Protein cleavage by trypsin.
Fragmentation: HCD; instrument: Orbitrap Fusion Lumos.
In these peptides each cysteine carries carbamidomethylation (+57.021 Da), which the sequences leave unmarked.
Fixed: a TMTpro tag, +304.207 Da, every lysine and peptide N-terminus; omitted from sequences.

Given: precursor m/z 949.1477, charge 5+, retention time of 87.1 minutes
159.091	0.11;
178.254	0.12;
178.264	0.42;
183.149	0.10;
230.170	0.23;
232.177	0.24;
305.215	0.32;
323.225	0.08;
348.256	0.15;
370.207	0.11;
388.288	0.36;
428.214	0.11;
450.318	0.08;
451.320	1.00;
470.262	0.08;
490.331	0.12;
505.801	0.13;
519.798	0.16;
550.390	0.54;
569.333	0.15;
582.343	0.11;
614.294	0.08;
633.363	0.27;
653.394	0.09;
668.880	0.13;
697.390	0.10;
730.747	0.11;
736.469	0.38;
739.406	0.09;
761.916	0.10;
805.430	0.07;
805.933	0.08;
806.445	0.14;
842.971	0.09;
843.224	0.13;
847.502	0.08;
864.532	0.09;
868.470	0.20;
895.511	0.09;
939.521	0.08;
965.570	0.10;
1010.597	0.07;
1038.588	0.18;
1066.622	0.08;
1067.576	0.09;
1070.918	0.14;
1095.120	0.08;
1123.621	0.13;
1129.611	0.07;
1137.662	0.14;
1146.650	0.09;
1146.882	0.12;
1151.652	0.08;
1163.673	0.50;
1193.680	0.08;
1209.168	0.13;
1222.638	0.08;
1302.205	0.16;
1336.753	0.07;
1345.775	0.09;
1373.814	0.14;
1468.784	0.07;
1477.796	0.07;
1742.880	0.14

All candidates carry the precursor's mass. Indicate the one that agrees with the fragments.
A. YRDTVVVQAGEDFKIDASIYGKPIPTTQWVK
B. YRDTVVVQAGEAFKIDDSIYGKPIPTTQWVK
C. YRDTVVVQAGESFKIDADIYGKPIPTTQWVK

Pick C, YRDTVVVQAGESFKIDADIYGKPIPTTQWVK. How many b and y ions match? 27 for A, 27 for B and 32 for C.

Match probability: 90%
Fragment annotation: 159.091: immonium W | 305.215: intact tag | 370.207: b3(2+) | 428.214: int PTTQ | 451.320: y1 | 470.262: b5(2+) | 490.331: int GK | 519.798: b6(2+) | 550.390: y2 | 569.333: b7(2+) | 582.343: y7(2+) | 614.294: int PTTQW | 633.363: b8(2+) | 653.394: int YGK | 668.880: b9(2+) | 697.390: b10(2+) | 736.469: y3 | 739.406: b3 | 761.916: b11(2+) | 805.430: b12(2+) | 805.933: b12(2+) iso1 | 806.445: b16(3+) | 847.502: y4-NH3 | 864.532: y4 | 868.470: b18(3+) | 939.521: b5 | 965.570: y5 | 1010.597: a6 | 1038.588: b6 | 1066.622: y6 | 1095.120: b14(2+) | 1123.621: b22(3+) | 1137.662: b7 | 1146.650: y7-NH3 | 1151.652: b15(2+) | 1163.673: y7 | 1193.680: b24(3+) | 1209.168: b16(2+) | 1302.205: b18(2+) | 1336.753: b9 | 1373.814: y9 | 1468.784: b21(2+)